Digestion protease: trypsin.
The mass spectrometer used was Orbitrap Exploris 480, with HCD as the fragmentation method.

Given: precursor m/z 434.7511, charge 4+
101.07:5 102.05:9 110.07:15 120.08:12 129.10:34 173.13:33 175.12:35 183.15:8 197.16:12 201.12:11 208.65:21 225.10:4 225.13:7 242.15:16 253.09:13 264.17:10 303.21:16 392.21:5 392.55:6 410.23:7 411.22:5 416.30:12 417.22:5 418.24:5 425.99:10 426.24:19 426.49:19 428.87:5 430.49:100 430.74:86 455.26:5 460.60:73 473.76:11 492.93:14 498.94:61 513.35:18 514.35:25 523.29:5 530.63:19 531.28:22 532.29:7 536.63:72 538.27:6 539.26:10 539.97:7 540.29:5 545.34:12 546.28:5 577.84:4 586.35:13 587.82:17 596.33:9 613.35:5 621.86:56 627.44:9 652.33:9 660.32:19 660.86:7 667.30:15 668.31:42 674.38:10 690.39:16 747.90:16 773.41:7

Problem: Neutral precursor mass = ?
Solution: The expression (m/z − 1.00728) × 4 evaluates to 1734.975 Da.

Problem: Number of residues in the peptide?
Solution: 14 residues long.

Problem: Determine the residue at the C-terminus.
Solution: The residue is arginine (R).

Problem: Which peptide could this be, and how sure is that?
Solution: {"KIDHAERVIEELKR": "99%"}

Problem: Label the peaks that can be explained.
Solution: y1+ at 175.12, y2+ at 303.21, y3+ at 416.30, y3++ at 208.65, y4+ at 545.34, y5+ at 674.38, y9++ at 586.35, y10++ at 621.86, y11++ at 690.39, y11+++ at 460.60, y12++ at 747.90, y12+++ at 498.94, y13+++ at 536.63, b10++ at 596.33, b11++ at 660.86, y4-H2O++ at 264.17, y10-NH3++ at 613.35, b7-NH3++ at 417.22, b9-NH3++ at 523.29, b10-NH3++ at 587.82, b11-NH3++ at 652.33, precursor-NH3++++ at 430.49, int. DH-CO at 225.10, int. DH at 253.09, imm. E at 102.05, imm. H at 110.07, precursor-NH3++++ 13C at 430.74